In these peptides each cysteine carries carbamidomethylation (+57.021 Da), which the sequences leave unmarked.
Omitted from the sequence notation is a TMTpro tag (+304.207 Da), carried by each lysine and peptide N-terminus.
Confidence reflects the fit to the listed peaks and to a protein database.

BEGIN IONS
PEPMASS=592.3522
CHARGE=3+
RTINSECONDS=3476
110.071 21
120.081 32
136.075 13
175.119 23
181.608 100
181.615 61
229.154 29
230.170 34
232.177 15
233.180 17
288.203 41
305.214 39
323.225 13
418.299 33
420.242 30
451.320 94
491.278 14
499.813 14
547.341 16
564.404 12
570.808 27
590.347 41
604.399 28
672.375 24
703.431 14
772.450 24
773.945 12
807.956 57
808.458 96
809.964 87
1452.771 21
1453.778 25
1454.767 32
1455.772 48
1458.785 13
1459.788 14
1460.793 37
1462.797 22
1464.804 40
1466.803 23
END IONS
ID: ETIEIIDLAK + a sodium ion in place of a proton (+21.982 Da) (site open)
Probability: 0.25
Runners-up: LEERIAWRIQR via the M+1 peak (0.10); something unlisted (0.65)
What each peak is (first sequence): {"y1": 451.320, "y4": 772.450, "y6^2+": 499.813, "tag ion": 305.214}

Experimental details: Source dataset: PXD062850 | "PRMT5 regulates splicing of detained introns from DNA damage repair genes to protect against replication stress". Sample origin: Homo sapiens. The study asks why Merkel cell carcinoma cells are sensitive to PRMT5 inhibition. Cells were treated with a PRMT5 inhibitor for 4, 8 or 12 days and profiled by multiplexed TMT proteomics, alongside CRISPR screening and transcriptome analysis of detained intron splicing. Sample conditions: material: Merkel cell carcinoma cells. Proteins were digested with trypsin. Precursors were fragmented using HCD; instrument: Orbitrap Eclipse.